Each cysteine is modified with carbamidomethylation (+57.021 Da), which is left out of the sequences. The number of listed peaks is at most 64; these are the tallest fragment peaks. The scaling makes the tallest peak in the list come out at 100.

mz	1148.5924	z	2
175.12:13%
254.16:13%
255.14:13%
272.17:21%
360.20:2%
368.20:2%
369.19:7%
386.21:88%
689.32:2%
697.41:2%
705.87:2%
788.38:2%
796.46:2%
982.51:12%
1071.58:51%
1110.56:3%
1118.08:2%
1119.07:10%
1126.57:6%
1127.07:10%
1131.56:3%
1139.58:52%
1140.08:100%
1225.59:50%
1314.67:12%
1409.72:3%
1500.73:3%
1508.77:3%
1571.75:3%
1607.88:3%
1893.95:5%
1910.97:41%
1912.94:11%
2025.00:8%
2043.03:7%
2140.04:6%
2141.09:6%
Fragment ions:
m/z 175.12: y1
m/z 272.17: y2
m/z 386.21: y3
m/z 689.32: y6
m/z 788.38: y7
m/z 1071.58: y10
m/z 1314.67: y13
m/z 1500.73: y15
m/z 1571.75: y16
m/z 2043.03: y21
m/z 2140.04: y22
m/z 254.16: b2
m/z 796.46: b8
m/z 982.51: b10
m/z 1110.56: b12
m/z 1225.59: b13
m/z 1409.72: b15
m/z 1508.77: b16
m/z 1607.88: b17
m/z 1910.97: b20
m/z 2025.00: b21
m/z 255.14: y2-NH3
m/z 369.19: y3-NH3
m/z 1893.95: b20-NH3
m/z 1139.58: parent-H2O 2+
m/z 1140.08: parent-NH3 2+
Potential peptides:
* RPLMGAVAGEGADLAVVTSDNPR [0.99]
Mods: none
Molecular formula: C96H162N30O33S
Intensity explained: 90%
Cleavages seen: 13 of 22
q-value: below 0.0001
Species: Myxococcus xanthus

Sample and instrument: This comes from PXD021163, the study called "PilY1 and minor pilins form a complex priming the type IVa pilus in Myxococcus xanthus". Biological source: Myxococcus xanthus DK 1622. Experimental condition: strain: DK1622 derivative. Peptides were generated by digestion with trypsin. The data come from Q Exactive.